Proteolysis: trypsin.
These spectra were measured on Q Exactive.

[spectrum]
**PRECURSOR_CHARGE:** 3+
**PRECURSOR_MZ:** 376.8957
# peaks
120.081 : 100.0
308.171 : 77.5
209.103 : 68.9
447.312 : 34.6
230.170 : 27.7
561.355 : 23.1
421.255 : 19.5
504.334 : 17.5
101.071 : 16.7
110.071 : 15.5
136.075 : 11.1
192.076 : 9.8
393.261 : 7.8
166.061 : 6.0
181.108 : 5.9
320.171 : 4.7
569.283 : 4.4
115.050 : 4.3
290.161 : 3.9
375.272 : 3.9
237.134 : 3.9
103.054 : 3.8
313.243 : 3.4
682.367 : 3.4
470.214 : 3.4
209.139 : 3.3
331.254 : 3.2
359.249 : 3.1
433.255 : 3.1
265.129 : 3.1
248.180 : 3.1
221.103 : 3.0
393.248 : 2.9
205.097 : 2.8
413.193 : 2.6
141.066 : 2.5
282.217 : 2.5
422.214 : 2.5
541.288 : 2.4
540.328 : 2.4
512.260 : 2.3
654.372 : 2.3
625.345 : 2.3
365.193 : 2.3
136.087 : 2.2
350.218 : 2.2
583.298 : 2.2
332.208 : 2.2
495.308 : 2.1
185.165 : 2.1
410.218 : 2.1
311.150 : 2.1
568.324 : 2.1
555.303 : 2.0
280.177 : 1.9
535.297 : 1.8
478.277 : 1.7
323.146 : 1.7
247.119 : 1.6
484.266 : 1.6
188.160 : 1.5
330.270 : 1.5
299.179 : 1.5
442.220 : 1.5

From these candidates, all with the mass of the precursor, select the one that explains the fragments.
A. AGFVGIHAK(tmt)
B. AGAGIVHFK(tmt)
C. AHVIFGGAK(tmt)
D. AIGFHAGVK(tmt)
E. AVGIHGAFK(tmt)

The answer is C. Matches (b and y ions) = 2 for A, 0 for B, 9 for C, 0 for D and 2 for E.

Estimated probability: 99%
Peak labels: Imm-H = 110.07, int. GG = 115.05, Imm-F = 120.08, a2 = 181.11, int. FG = 205.10, b2 = 209.10, int. HV-28 = 209.14, cleaved tag = 230.17, int. HV = 237.13, a3 = 280.18, b3-18 = 290.16, b3 = 308.17, int. HVI = 350.22, y1-17 = 359.25, a4 = 393.26, b4 = 421.26, y2 = 447.31, y3 = 504.33, a5 = 540.33, y4 = 561.36, b5 = 568.32, b6 = 625.35, a7 = 654.37, b7 = 682.37